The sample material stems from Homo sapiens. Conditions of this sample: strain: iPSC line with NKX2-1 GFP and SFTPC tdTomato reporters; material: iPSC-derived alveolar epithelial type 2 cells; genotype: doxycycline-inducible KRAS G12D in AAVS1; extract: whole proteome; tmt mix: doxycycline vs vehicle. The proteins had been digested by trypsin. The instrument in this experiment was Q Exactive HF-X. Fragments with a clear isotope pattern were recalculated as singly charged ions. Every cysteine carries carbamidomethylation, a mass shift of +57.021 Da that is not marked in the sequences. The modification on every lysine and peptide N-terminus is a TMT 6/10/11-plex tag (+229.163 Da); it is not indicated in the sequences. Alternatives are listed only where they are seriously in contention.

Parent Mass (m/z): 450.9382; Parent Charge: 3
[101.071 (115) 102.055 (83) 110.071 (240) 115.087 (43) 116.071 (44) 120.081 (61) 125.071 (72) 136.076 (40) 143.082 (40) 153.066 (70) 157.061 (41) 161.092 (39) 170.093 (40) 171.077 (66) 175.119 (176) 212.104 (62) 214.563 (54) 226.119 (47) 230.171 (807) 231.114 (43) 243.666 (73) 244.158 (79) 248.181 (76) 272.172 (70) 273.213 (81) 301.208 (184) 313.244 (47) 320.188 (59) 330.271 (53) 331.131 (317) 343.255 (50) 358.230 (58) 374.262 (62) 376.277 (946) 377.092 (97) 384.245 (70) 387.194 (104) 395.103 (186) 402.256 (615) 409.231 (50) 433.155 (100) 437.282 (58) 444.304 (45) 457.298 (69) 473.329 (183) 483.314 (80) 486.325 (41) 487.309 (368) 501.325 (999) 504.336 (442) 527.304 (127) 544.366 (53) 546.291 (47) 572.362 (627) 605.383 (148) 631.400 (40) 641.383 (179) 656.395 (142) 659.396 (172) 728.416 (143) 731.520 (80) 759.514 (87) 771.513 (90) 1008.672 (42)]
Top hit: ATVASSTQK
Estimated confidence: secure
Mods: only the fixed ones; Molecular formula: C52[13C]8H105N13[15N]2O19; Calculated monoisotopic mass: 1349.7920 Da; Mass error: +0.6 ppm; From protein: Septin-9 (SEPTIN9, Q9UHD8); Position in protein: 54-62; Protein's organism: Homo sapiens; Measured neutral mass: 1349.793 Da; Order not fixed by the main ion series: none
Peak identities:
101.071	Imm-Q
230.171	whole tag
244.158	y2-NH3++
273.213	a1
301.208	b1
374.262	a2
376.277	y1
384.245	b2-H2O
402.256	b2
473.329	a3
483.314	b3-H2O
486.325	y2-H2O
487.309	y2-NH3
501.325	b3
504.336	y2
544.366	a4
572.362	b4
605.383	y3
631.400	a5
641.383	b5-H2O
659.396	b5
728.416	b6-H2O